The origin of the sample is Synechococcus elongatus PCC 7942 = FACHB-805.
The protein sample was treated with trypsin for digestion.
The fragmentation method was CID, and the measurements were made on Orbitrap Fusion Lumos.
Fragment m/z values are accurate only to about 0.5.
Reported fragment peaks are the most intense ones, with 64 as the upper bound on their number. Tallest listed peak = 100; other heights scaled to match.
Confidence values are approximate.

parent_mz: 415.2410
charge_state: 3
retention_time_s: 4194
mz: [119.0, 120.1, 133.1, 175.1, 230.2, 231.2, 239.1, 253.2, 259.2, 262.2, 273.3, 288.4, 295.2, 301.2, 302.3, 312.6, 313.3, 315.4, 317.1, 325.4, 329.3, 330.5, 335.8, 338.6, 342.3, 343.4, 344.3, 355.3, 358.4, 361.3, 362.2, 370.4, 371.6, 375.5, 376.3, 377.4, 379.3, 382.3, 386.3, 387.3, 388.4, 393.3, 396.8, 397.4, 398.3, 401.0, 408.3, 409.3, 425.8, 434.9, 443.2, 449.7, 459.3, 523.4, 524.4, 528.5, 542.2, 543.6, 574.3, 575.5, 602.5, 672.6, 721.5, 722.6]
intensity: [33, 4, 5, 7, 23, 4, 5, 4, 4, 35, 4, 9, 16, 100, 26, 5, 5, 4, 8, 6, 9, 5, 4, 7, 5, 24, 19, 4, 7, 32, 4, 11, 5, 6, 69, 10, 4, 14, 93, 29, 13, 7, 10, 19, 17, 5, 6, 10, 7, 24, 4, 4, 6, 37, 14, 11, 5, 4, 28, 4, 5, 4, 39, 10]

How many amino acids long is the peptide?
The peptide is 7 residues long.

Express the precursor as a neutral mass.
The neutral mass is 1242.701 Da, from (m/z − 1.00728) × 3.

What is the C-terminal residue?
Lysine (K)

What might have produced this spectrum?
(+229.16)-TGADFFK(+229.16) - 0.99

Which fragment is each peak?
376.3 is y1 | 721.5 is b5 | 523.4 is y2 | 262.2 is y2++ | 361.3 is b5++ | 574.3 is b4 | 434.9 is b6++ | 524.4 is y2 iso1 | 370.4 is b2-H2O | 377.4 is y1 iso1 | 409.3 is p-H2O+++ | 722.6 is b5 iso1 | 393.3 is y4++ | 459.3 is b3 | 575.5 is b4 iso1

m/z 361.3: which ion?
The ion b5++ gives the peak at m/z 361.3; it corresponds to the first 5 residues (TGADF), charge 2+.

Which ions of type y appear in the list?
y1, y2 and y4.

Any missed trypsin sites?
There are none.